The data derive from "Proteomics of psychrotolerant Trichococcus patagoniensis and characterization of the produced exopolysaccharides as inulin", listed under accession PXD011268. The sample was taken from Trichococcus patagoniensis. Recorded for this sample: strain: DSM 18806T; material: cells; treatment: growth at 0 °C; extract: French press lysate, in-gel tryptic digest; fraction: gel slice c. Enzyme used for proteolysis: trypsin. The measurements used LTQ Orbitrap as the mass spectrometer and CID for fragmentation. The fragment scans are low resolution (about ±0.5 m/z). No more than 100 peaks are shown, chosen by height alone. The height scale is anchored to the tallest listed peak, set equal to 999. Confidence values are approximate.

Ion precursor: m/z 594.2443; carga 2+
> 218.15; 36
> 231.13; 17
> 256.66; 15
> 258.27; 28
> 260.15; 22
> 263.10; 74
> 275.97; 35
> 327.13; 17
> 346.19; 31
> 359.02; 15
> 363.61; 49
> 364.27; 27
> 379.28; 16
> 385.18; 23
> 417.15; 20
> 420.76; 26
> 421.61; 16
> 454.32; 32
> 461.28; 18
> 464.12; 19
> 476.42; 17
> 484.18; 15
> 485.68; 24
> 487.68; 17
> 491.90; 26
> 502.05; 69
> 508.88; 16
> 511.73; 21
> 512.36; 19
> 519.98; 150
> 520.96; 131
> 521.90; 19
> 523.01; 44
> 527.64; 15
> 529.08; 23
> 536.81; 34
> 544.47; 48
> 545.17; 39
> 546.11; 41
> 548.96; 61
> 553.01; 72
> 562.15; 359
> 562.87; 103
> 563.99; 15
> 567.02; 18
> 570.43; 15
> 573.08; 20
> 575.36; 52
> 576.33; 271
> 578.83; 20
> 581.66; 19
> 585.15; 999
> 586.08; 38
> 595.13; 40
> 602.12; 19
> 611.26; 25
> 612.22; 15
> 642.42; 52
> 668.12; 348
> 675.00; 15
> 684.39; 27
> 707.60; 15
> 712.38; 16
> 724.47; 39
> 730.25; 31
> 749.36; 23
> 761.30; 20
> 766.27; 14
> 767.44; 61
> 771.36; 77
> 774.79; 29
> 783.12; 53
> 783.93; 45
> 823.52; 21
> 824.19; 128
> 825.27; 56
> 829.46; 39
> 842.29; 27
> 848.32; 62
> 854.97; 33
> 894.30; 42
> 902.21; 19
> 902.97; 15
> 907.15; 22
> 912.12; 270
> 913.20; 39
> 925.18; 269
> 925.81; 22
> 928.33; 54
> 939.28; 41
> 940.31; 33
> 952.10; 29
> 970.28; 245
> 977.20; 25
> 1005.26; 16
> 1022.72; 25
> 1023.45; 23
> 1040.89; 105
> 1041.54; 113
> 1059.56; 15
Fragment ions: 218.15 [y2+ +AK], 611.26 [y5+ +M(+15.99)MD], 668.12 [y6+ +G], 824.19 [y8+ +GV], 925.18 [y9+ +T], 519.98 [b5+], 970.28 [b9+], 502.05 [b5-H2O+], 952.10 [b9-H2O+], 585.15 [prec-H2O++], 825.27 [y8+ isotope]
Suggested sequence: DM(+15.99)TGVGM(+15.99)MDAK
P(correct): 95%
Other contenders: nothing close
Calculated mass: 1186.4668 Da; Error: +6.1 ppm; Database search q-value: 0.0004; Protein: Elongation factor Ts (tsf, A0A2T5IK99); Neutral mass: 1186.474 Da; Stretches of unproven order: D1-M2, G4-V5, M7-D9, A10-K11